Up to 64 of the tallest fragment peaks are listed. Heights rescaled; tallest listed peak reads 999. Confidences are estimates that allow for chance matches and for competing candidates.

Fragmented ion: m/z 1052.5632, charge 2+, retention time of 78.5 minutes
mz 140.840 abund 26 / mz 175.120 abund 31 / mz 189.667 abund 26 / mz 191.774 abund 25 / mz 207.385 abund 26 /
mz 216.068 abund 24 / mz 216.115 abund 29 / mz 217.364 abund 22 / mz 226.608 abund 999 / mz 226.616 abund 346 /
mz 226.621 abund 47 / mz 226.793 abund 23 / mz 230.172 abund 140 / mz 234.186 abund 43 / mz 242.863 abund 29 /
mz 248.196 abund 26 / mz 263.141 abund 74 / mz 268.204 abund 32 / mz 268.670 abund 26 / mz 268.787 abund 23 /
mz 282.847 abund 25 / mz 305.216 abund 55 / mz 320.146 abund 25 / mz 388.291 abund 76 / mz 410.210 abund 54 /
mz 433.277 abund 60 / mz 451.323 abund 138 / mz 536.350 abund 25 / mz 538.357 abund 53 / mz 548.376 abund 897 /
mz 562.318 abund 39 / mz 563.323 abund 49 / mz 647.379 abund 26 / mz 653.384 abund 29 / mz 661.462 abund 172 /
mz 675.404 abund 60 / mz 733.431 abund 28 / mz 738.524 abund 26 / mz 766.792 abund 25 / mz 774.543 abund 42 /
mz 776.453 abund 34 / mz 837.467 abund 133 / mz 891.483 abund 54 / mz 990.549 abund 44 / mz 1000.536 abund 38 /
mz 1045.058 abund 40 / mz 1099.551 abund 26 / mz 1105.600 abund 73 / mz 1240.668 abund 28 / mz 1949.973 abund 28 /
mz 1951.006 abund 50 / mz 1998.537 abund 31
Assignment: [TMTpro]-QELTDVNYPSDK[TMTpro]S
Estimated confidence: good
Other candidates: none in contention
Mods: a TMTpro tag on the N-terminus and a TMTpro tag on K12; Monoisotopic mass: 2103.0981 Da; Precursor error: +6.5 ppm; Explained intensity: 13%; Backbone bonds with an ion: 10 of 12; Source protein: NAD-dependent protein deacetylase sirtuin-1 (Sirt1, Q923E4); Taxon: Mus musculus
Fragment annotation:
whole tag	305.216
b1	433.277
y2	538.357
b2	562.318
y3	653.384
b3	675.404
b4	776.453
y5	837.467
b5	891.483
b6	990.549
y6	1000.536

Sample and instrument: The material is from Mus musculus. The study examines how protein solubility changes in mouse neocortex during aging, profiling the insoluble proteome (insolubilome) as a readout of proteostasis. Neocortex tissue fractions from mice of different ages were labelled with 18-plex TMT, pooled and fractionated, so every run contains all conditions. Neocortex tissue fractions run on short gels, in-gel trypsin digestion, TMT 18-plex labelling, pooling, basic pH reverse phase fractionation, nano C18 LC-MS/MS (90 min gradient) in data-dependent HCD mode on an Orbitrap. enzyme=trypsin. Acquired on Orbitrap Exploris 480 with HCD.